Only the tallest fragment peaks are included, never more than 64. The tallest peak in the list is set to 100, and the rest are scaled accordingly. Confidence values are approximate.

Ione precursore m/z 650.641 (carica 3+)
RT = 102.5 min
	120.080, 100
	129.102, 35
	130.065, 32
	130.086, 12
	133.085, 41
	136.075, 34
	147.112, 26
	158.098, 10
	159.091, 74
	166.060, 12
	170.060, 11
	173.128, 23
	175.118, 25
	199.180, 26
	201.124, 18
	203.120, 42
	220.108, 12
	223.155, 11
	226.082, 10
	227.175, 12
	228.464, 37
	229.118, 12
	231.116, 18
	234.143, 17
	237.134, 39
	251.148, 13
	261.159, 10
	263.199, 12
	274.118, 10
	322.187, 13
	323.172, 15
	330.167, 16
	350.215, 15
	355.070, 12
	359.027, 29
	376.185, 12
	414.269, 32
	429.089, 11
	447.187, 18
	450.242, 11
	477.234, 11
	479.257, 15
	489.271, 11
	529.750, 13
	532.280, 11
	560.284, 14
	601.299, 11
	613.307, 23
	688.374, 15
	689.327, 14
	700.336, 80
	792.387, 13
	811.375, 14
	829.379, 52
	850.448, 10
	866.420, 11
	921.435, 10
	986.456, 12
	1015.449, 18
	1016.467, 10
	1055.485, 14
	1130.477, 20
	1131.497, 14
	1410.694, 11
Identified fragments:
- y(1), 175.118
- y(2), 322.187
- y(3), 450.242
- y(4), 613.307
- y(5), 700.336
- y(6), 829.379
- y(7), 1015.449
- y(8), 1130.477
- b(2), 231.116
- b(4), 447.187
- y(6)-H2O, 811.375
- b(6)-H2O, 689.327
- a(2), 203.120
- internal VT-CO, 173.128
- internal VT, 201.124
- internal DI, 229.118
- internal IF, 261.159
- internal DIF, 376.185
- internal TDIF, 477.234
- internal DIFL, 489.271
- F immonium, 120.080
- Y immonium, 136.075
- W immonium, 159.091
Peptide: MVTDIFLDWESYQFR
Reliability: 99%
PTMs: none; Monoisotopic mass: 1948.9029 Da; Share of listed intensity explained: 49%; Bonds covered: 10 of 14; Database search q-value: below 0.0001; From protein: Small subunit processome component 20 homolog (UTP20, O75691); Species: Homo sapiens; Neutral mass: 1948.901 Da

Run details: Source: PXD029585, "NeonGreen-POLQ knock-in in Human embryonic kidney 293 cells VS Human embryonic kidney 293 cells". Sample: Homo sapiens. Sample details: strain: HEK-293T; material: nuclear extract; extract: mNeonGreen-Trap immunoprecipitation. For digestion, trypsin was used. Acquisition details: instrument Orbitrap Exploris 480, fragmentation HCD.